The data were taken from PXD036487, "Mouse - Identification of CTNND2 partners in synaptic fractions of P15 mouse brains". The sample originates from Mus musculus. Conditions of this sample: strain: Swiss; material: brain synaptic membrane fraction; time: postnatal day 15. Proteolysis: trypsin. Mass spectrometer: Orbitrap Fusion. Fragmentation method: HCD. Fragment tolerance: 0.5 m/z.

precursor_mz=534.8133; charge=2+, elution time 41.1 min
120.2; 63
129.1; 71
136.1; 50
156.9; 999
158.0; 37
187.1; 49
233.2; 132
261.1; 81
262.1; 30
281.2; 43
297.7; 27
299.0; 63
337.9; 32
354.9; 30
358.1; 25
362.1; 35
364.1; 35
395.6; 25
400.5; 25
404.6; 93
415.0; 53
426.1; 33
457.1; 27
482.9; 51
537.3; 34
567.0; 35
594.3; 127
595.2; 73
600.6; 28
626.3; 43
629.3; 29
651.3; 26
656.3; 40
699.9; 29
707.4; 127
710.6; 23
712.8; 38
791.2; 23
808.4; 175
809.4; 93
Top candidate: FLTLGSKFR
Est. probability: 0.98
Elemental formula: C51H81N13O12
Bonds covered: 4 of 8
Measured neutral mass: 1067.612 Da
Order taken from the database: F1-L2, S6-R9
Interpreted peaks: 156.9 y1-H2O, 808.4 y7, 233.2 a2, 594.3 y5, 707.4 y6, 404.6 y7^2+, 809.4 y7 isotope, 261.1 b2, 362.1 b3, 537.3 y4, 297.7 y5^2+